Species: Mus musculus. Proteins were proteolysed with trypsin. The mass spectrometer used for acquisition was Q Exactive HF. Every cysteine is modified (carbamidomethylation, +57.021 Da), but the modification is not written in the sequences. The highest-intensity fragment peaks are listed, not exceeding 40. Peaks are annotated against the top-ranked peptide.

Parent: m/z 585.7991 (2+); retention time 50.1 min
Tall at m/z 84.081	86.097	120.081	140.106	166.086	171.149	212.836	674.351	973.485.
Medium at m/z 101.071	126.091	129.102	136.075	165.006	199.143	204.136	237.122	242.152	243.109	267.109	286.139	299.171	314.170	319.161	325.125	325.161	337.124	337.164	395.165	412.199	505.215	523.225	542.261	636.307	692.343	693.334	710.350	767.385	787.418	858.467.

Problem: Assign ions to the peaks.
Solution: 86.10 [imm L/I], 101.07 [imm Q], 120.08 [imm F], 166.09 [y1], 237.12 [y2], 267.11 [b2], 299.17 [internal-QLG], 395.17 [b3], 505.22 [b4-H2O], 523.23 [b4], 636.31 [b5], 693.33 [b6]

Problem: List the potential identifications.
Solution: EHQQLGK[Propionyl]GAF, very likely

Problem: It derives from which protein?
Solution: Citramalyl-CoA lyase, mitochondrial (Clybl, Q8R4N0), residues 301 to 310 (not unique: other genes encoding it, 1).

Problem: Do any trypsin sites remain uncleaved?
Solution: No missed sites.